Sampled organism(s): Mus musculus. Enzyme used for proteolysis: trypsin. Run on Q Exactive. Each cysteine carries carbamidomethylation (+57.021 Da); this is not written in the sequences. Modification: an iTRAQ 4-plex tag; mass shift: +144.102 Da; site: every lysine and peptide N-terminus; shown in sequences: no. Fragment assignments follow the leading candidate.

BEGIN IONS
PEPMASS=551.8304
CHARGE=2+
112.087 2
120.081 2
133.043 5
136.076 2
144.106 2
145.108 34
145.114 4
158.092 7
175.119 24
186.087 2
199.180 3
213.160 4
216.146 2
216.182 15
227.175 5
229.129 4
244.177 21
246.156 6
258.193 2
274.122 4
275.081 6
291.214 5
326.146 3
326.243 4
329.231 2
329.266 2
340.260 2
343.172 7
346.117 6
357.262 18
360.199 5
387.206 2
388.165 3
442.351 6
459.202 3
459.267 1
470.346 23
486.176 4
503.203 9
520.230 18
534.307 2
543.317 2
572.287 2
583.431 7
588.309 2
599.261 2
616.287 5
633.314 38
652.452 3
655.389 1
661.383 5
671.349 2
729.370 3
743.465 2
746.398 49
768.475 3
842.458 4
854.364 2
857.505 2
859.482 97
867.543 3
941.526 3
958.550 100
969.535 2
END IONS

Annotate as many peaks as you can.
175.119 [y1]; 246.156 [y2]; 360.199 [y3]; 520.230 [y4]; 633.314 [y5]; 746.398 [y6]; 859.482 [y7]; 244.177 [b1]; 357.262 [b2]; 470.346 [b3]; 583.431 [b4]; 743.465 [b5]; 857.505 [b6]; 158.092 [y1-NH3]; 229.129 [y2-NH3]; 343.172 [y3-NH3]; 503.203 [y4-NH3]; 616.287 [y5-NH3]; 729.370 [y6-NH3]; 842.458 [y7-NH3]; 216.182 [a1]; 329.266 [a2]; 442.351 [a3]; 543.317 [precursor-NH3 2+]; 186.087 [int NA]; 199.180 [int LL-CO]; 227.175 [int LL]; 274.122 [int LC]; 275.081 [int CN]; 340.260 [int LLL]; 346.117 [int CNA]; 387.206 [int LLC]; 388.165 [int LCN]; 459.202 [int LCNA]; 112.087 [imm(R-NH3)]; 133.043 [imm(C(cam))]; 145.108 [cleaved tag]

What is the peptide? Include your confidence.
VLLLCNAR
Match probability: 99%
Other candidates: none found

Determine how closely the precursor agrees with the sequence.
From the calculated m/z, 551.8298, an error of +1.1 ppm follows.

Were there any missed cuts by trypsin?
Zero missed sites.

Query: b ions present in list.
b1, b2, b3, b4, b5 and b6.

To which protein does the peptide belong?
85/88 kDa calcium-independent phospholipase A2 (Pla2g6, P97819), residues 238 to 245.